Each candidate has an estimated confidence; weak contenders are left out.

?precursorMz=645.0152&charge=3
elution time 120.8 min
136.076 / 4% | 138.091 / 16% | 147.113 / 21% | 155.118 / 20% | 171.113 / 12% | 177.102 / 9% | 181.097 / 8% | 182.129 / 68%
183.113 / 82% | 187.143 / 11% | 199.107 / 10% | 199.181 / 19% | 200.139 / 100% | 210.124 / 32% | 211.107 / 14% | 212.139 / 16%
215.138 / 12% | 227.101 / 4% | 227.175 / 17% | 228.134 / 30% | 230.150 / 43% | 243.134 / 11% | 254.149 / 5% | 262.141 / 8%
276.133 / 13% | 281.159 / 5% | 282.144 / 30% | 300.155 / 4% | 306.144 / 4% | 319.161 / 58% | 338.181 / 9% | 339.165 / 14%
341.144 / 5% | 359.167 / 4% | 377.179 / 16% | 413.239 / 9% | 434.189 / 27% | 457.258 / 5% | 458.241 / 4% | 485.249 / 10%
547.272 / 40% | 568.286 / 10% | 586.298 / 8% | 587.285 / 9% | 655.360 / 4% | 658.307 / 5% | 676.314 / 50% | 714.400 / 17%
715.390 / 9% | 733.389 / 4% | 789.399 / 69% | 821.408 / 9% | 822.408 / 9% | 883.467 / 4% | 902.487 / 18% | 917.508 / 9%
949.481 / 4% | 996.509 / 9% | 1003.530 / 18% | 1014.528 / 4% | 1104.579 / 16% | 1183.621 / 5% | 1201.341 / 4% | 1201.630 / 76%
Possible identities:
* QVAGFTKPTTIIELDGDK | 99%
Calculated monoisotopic mass: 1932.0204 Da | Matched intensity: 75% | Cleavages seen: 12 of 17 | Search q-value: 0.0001 | Neutral mass: 1932.024 Da
Ion assignments:
136.076 / 4% ? | 138.091 / 16% ? | 147.113 / 21% y1 | 155.118 / 20% ? | 171.113 / 12% int VA | 177.102 / 9% ? | 181.097 / 8% int PT-H2O | 182.129 / 68% ?
183.113 / 82% ? | 187.143 / 11% int TI-CO | 199.107 / 10% int PT | 199.181 / 19% int II-CO | 200.139 / 100% a2 | 210.124 / 32% b2-H2O | 211.107 / 14% b2-NH3 | 212.139 / 16% int TK-H2O
215.138 / 12% int TI | 227.101 / 4% ? | 227.175 / 17% int II | 228.134 / 30% b2 | 230.150 / 43% int TK | 243.134 / 11% int IE | 254.149 / 5% ? | 262.141 / 8% y2
276.133 / 13% int AGF | 281.159 / 5% b3-H2O | 282.144 / 30% b3-NH3 | 300.155 / 4% int PTT | 306.144 / 4% int GFT | 319.161 / 58% y3 | 338.181 / 9% b4-H2O | 339.165 / 14% b4-NH3
341.144 / 5% ? | 359.167 / 4% ? | 377.179 / 16% int AGFT | 413.239 / 9% int PTTI | 434.189 / 27% y4 | 457.258 / 5% ? | 458.241 / 4% ? | 485.249 / 10% b5-H2O
547.272 / 40% y5 | 568.286 / 10% ? | 586.298 / 8% b6-H2O | 587.285 / 9% b6-NH3 | 655.360 / 4% ? | 658.307 / 5% y6-H2O | 676.314 / 50% y6 | 714.400 / 17% b7-H2O
715.390 / 9% ? | 733.389 / 4% ? | 789.399 / 69% y7 | 821.408 / 9% ? | 822.408 / 9% ? | 883.467 / 4% ? | 902.487 / 18% y8 | 917.508 / 9% ?
949.481 / 4% ? | 996.509 / 9% ? | 1003.530 / 18% y9 | 1014.528 / 4% b10-NH3 | 1104.579 / 16% y10 | 1183.621 / 5% y11-H2O | 1201.341 / 4% ? | 1201.630 / 76% y11

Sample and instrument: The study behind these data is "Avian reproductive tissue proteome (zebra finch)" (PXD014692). In terms of species, the sample is from Taeniopygia guttata. Gonads dounced in RIPA buffer, 150 µg protein run on NuPAGE gel, 4 molecular-weight fractions per sample, in-gel trypsin digestion, StageTip desalting; EASY-nLC 1200 C18 215-min gradient, Q Exactive HF Top20 DDA, MaxQuant LFQ. Experimental condition: run type: fraction series; extract: RIPA buffer protein extract, SDS-PAGE in-gel tryptic digest. For digestion, trypsin was used. Fragmentation mode: HCD.